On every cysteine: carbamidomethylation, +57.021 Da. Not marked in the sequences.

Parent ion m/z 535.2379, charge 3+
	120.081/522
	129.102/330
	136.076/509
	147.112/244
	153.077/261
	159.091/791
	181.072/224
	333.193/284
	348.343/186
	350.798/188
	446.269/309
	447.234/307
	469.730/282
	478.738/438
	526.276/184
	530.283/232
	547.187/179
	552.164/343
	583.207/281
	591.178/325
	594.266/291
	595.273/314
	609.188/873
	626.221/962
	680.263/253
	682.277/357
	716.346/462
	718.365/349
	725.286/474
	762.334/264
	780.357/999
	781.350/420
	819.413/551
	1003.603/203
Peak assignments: y1 = 147.112 | y2 = 333.193 | y3 = 447.234 | y4 = 594.266 | y5 = 780.357 | b1 = 181.072 | b6 = 626.221 | b7 = 725.286 | y1-H2O = 129.102 | a1 = 153.077 | Imm-W = 159.091
Candidate: (+43.01)-HGTDDGVVWM(+15.99)NWK (0.85)
Formula: C70H98N20O22S; Calculated mass: 1602.6885 Da; Matched intensity: 39%; Bonds covered: 8 of 12; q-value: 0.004; Source protein: Fibrinogen beta chain (FGB, P02675); Precursor neutral mass: 1602.692 Da; Residues the ladder does not order: G2-G6

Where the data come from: The sample comes from Homo sapiens. Sample details: material: L-PRF conditioned medium; extract: conditioned medium, 3 kDa ultrafiltration. Proteolytic enzyme: trypsin. Which instrument and fragmentation? LTQ Orbitrap Elite and HCD.